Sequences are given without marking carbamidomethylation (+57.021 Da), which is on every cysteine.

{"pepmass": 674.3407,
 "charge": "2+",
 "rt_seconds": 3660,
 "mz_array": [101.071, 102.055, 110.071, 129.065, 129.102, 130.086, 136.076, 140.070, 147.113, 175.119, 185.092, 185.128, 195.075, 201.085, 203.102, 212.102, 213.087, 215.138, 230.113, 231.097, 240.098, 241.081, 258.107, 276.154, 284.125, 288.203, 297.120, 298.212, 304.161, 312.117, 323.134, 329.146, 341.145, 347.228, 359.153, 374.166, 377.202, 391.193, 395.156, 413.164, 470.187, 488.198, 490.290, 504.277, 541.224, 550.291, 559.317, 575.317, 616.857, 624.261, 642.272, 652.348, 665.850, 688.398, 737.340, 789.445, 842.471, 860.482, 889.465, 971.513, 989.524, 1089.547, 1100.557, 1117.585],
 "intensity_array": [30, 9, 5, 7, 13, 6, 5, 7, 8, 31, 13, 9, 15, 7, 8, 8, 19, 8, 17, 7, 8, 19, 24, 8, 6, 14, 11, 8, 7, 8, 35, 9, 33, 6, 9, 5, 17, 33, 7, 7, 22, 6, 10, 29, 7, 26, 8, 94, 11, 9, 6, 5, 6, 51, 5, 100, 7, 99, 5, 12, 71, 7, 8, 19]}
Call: ETQEATIALSER (99%)
Formula: C55H94N16O23 | Matched intensity: 75% | Backbone bonds with an ion: 10 of 11 | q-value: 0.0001 | Protein: Butyrophilin-like protein 2 (Btnl2, O70355) | Residues: 227-238 | Organism: Mus musculus | Observed mass: 1346.667 Da | Residues the ladder does not order: E1-T2
Identified fragments:
175.12  y1
304.16  y2
391.19  y3
504.28  y4
575.32  y5
688.40  y6
789.45  y7
860.48  y8
989.52  y9
1117.59  y10
231.10  b2
359.15  b3
488.20  b4
374.17  y3-NH3
842.47  y8-H2O
971.51  y9-H2O
1100.56  y10-NH3
550.29  y10-H2O 2+
213.09  b2-H2O
341.15  b3-H2O
470.19  b4-H2O
541.22  b5-H2O
642.27  b6-H2O
102.06  a1
203.10  a2
185.13  int(IA)
201.09  int(EA)
212.10  int(TQ-H2O)
215.14  int(TI)
230.11  int(TQ)
240.10  int(QE-H2O)
258.11  int(QE)
298.21  int(IAL)
329.15  int(QEA)
101.07  Q immonium

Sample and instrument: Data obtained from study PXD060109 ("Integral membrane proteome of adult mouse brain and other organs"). Taxonomy: Mus musculus. Sample conditions: genotype: wild type; material: intestine; extract: integral membrane fraction (carbonate-extracted); time: adult. Digestion of the proteins employed trypsin.